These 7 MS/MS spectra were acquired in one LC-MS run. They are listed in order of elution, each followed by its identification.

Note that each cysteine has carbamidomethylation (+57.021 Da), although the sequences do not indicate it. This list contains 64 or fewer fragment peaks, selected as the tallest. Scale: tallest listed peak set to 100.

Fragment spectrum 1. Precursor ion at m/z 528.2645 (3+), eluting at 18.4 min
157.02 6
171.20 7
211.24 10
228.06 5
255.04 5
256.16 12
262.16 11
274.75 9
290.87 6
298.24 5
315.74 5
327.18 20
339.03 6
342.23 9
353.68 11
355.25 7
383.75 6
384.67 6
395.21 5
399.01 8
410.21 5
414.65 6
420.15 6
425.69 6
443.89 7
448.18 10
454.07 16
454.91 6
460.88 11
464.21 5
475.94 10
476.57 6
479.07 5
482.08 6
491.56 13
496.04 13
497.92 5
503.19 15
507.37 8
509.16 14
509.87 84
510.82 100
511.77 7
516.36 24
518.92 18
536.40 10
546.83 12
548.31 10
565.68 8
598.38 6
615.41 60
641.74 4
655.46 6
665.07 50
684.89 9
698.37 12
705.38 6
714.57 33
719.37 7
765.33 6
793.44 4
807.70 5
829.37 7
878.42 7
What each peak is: 655.46 (y6), 342.23 (b3 +RGQ), 698.37 (b6 +VQE), 829.37 (b7 +M), 509.16 (y5-NH3)
Putative peptide: RGQVQEMVEAHGNK - 0.90
Mods: none

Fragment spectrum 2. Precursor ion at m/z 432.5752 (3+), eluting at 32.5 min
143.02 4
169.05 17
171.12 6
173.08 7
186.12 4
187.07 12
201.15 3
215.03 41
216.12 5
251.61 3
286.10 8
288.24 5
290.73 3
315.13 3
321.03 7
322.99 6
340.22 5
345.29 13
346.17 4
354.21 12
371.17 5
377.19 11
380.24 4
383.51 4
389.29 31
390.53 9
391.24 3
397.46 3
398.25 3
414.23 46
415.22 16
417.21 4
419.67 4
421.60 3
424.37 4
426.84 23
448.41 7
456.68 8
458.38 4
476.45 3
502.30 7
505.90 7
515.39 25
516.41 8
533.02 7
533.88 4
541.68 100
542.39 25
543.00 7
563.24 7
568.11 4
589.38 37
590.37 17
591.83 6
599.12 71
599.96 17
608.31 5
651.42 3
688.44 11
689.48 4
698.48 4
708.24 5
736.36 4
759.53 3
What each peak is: 288.24 (y2 +IR), 389.29 (y3 +T), 502.30 (y4 +L), 589.38 (y5 +S), 688.44 (y6 +V), 759.53 (y7 +A), 380.24 (y7²⁺), 505.90 (y9²⁺ +NH), 541.68 (y10²⁺ +A), 599.12 (y11²⁺ +D), 215.03 (b2 +VD), 286.10 (b3 +A), 608.31 (b6 +NHA), 354.21 (b7²⁺ +V), 187.07 (a2), 426.84 (prec-H2O³⁺), 590.37 (y5 M+1), 689.48 (y6 M+1)
Putative peptide: VDANHAVSLTIR - 0.99
Mods: none

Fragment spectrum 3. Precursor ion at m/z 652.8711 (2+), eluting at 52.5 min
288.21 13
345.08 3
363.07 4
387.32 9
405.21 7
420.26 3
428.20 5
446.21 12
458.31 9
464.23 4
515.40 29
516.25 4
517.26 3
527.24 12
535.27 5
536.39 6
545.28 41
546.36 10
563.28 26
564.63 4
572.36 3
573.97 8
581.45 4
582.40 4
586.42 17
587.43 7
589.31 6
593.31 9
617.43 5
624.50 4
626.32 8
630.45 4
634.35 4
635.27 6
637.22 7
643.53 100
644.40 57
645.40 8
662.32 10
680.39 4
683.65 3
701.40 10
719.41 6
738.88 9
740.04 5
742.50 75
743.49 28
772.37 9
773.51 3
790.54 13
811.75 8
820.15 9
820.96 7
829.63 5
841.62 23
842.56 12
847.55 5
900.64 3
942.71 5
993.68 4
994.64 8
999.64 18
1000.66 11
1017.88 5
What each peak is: 387.32 (y3 +VLR), 458.31 (y4 +A), 515.40 (y5 +G), 586.42 (y6 +A), 643.53 (y7 +G), 742.50 (y8 +V), 841.62 (y9 +V), 942.71 (y10 +T), 999.64 (y11 +G), 573.97 (y12²⁺ +F), 464.23 (b5), 563.28 (b6 +V), 662.32 (b7 +V), 719.41 (b8 +G), 790.54 (b9 +A), 847.55 (b10 +G), 626.32 (y7-NH3), 446.21 (b5-H2O), 545.28 (b6-H2O), 701.40 (b8-H2O), 772.37 (b9-H2O), 535.27 (a6), 634.35 (a7), 288.21 (y2 or b3-H2O), 516.25 (y5 M+1), 546.36 (b6-H2O M+1), 587.43 (y6 M+1), 743.49 (y8 M+1), 773.51 (b9-H2O M+1), 842.56 (y9 M+1), 1000.66 (y11 M+1)
Putative peptide: TGFGTVVGAGAVLR - 0.99
Mods: none

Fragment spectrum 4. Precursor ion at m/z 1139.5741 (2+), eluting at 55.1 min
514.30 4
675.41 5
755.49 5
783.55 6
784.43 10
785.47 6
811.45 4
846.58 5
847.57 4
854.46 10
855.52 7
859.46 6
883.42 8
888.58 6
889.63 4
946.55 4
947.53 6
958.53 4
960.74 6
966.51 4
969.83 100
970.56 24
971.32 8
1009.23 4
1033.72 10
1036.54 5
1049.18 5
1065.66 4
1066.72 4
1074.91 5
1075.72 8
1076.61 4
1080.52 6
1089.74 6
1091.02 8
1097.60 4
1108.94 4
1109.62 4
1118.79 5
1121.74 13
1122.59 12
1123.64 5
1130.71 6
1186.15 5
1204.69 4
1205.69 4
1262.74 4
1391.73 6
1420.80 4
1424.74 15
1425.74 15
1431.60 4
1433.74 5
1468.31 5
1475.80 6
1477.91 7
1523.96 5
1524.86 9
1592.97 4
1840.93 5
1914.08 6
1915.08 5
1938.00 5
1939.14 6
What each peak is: 946.55 (y9), 1075.72 (y10 +E), 1204.69 (y11 +E), 1424.74 (y13 +GY), 1523.96 (y14 +V), 1840.93 (y17 +PGY), 1938.00 (y18 +P), 969.83 (y18²⁺), 1033.72 (y20²⁺ +GA), 755.49 (b8), 854.46 (b9 +V), 883.42 (a10), 1130.71 (prec-H2O²⁺), 855.52 (b9 M+1), 1076.61 (y10 M+1), 1205.69 (y11 M+1), 1425.74 (y13 M+1), 1939.14 (y18 M+1)
Putative peptide: LVGAPPGYVGYEEGGQLTESVR - 0.90
Mods: none

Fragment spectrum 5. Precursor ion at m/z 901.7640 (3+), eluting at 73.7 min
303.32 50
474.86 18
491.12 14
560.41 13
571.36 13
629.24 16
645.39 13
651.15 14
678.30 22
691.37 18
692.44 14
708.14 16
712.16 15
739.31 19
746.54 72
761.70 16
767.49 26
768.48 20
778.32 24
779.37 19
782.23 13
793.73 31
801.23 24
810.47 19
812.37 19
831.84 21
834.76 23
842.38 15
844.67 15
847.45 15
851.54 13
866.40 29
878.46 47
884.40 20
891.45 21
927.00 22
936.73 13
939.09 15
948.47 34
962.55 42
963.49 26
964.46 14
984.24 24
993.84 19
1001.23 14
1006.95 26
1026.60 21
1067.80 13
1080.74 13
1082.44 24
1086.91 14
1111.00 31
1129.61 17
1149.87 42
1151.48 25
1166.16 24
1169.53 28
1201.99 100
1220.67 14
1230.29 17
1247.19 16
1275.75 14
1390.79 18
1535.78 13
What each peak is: 560.41 (y5), 778.32 (y7 +SM), 891.45 (y8 +I), 1149.87 (y10 +EE), 1220.67 (y11 +A), 712.16 (y13²⁺ +DS), 1535.78 (y14 +I), 884.40 (y16²⁺ +MT), 842.38 (b16²⁺), 691.37 (y6 or b6), 1006.95 (y19²⁺ or b19²⁺)
Putative peptide: VYVSLETGSMTIDSAEEISMDAINK - 0.90
Mods: none

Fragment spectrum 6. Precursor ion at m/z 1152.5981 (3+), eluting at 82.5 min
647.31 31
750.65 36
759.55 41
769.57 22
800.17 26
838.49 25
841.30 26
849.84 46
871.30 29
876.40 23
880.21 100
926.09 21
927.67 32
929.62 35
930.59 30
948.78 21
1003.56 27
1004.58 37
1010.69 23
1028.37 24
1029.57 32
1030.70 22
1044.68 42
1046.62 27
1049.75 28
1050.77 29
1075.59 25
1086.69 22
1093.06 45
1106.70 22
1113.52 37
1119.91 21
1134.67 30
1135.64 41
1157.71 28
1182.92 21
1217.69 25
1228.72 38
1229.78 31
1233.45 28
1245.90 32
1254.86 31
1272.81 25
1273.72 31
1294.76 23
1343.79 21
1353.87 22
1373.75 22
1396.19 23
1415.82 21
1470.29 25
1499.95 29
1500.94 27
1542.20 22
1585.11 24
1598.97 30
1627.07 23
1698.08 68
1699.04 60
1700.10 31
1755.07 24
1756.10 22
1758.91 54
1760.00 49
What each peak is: 647.31 (y5), 1004.58 (y8 +EDI), 1075.59 (y9 +A), 1758.91 (y16), 880.21 (y16²⁺), 929.62 (y17²⁺ +V), 1086.69 (b12), 1272.81 (b14 +SV), 1499.95 (b16 +QV), 1598.97 (b17 +V), 800.17 (b17²⁺), 1698.08 (b18 +V), 849.84 (b18²⁺), 1755.07 (b19 +G), 1134.67 (b24²⁺), 1217.69 (b26-H2O²⁺), 1500.94 (b16 M+1), 1699.04 (b18 M+1), 1756.10 (b19 M+1), 1760.00 (y16 M+1)
Putative peptide: AAGAFGVVIQATSVQVVVGPEADTLAEDIEDLRD - 0.90
Mods: none

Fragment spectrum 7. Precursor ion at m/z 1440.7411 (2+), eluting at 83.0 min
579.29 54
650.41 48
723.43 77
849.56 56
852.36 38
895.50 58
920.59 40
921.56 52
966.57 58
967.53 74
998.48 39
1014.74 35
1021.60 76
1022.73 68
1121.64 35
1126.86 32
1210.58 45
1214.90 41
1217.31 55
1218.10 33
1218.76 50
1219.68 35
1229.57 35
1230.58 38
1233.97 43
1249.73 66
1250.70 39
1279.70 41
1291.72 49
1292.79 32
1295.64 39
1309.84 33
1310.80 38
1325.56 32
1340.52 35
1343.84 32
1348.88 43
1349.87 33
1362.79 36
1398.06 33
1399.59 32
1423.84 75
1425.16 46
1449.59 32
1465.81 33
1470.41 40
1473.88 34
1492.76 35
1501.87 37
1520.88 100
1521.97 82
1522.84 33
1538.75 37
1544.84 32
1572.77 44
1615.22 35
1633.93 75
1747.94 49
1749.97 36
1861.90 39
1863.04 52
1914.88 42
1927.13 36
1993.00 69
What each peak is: 579.29 (y5), 650.41 (y6 +A), 849.56 (y8 +QA), 920.59 (y9 +A), 1021.60 (y10 +T), 1249.73 (y12 +DL), 1348.88 (y13 +V), 1520.88 (y15 +GD), 1633.93 (y16 +L), 1747.94 (y17 +N), 1861.90 (y18 +N), 1250.70 (y12 M+1), 1349.87 (y13 M+1), 1521.97 (y15 M+1), 1863.04 (y18 M+1)
Putative peptide: FATVAVSTLENNLGDVDLTAQAASAFVR - 0.90
Mods: none

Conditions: The sample was taken from Cutibacterium granulosum DSM 20700. The protease here was trypsin. For these measurements the instrument was Orbitrap Fusion Lumos and fragmentation was done by CID. Expect fragment mass errors of up to 0.5 m/z.